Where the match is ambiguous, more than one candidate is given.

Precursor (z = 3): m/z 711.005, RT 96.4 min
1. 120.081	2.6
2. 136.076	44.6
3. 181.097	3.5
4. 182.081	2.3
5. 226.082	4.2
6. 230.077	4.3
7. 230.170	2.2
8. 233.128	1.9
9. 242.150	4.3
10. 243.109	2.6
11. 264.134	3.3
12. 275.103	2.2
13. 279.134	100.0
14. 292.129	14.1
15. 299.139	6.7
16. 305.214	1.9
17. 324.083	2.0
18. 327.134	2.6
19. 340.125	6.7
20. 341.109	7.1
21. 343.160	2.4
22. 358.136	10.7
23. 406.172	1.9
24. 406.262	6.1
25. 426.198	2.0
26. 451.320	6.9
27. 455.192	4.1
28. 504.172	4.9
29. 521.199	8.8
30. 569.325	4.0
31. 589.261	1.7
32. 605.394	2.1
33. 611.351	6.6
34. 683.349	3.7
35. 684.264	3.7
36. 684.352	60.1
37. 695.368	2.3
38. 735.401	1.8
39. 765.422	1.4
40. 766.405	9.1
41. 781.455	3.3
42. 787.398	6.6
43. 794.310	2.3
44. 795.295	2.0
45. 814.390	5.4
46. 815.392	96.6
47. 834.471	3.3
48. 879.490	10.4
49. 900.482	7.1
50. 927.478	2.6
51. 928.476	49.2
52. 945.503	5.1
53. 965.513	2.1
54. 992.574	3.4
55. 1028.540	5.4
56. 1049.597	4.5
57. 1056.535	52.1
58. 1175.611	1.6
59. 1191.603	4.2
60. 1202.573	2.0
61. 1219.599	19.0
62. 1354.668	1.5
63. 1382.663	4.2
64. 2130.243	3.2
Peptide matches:
* [TMTpro]-TYDMIQYYQNDIPY (99%)
Monoisotopic mass: 2129.9940 Da
Explained intensity: 81%
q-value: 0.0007
Measured neutral mass: 2129.993 Da
Order not fixed by the main ion series: Q9-I12
Fragment ions: 136.076 (imm Y), 182.081 (y1), 230.077 (internal ND), 242.150 (internal IQ), 243.109 (internal QN), 264.134 (internal QY-CO), 279.134 (y2), 292.129 (internal QY), 299.139 (internal YY-CO), 305.214 (cleaved tag), 327.134 (internal YY), 343.160 (internal NDI), 358.136 (internal QND), 406.172 (internal YQN), 406.262 (b1), 455.192 (internal QYY), 521.199 (internal YQND), 569.325 (b2), 684.352 (b3), 787.398 (a4), 815.392 (b4), 900.482 (a5), 928.476 (b5), 1028.540 (a6), 1056.535 (b6), 1191.603 (a7), 1202.573 (b7-NH3), 1219.599 (b7), 1354.668 (a8), 1382.663 (b8)

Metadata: Sample source (organism): Rattus norvegicus. Sample conditions: material: hippocampus; time: young adult (8 weeks old at start); tmt mix: ethanol gavage and water gavage rats; fraction: 20. Protease: trypsin. MS instrument: Q Exactive HF.